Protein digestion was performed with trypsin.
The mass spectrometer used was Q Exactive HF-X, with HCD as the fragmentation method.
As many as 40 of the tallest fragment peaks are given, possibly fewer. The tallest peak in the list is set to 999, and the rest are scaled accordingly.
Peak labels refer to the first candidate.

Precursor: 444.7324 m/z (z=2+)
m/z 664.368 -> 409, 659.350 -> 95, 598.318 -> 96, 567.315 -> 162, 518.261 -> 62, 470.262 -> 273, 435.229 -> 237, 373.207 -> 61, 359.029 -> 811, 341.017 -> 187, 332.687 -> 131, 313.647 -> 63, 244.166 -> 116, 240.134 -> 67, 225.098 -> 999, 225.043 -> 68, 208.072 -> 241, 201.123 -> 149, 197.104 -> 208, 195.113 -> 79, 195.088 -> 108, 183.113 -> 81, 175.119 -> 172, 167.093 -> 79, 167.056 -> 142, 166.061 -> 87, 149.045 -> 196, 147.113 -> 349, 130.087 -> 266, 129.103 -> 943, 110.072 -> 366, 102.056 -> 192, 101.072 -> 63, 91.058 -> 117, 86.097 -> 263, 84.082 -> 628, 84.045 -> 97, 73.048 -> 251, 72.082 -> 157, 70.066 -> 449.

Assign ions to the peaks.
147.113: y1+ +K, 373.207: y3+ +PE, 470.262: y4+ +P, 567.315: y5+ +P, 664.368: y6+ +P, 332.687: y6++, 225.098: b2+ +SH, 129.103: y1-H2O+, 130.087: y1-NH3+, 197.104: a2+, 518.261: int. PPPPE, 70.066: immonium P, 84.045: immonium E-H2O, 84.082: immonium K-NH3, 102.056: immonium E, 110.072: immonium H

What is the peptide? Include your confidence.
1. SHPPPPEK - 0.99

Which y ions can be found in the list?
y1, y3, y4, y5 and y6.

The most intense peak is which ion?
It is b2+ at m/z 225.098: the first 2 residues (SH), charge 1+.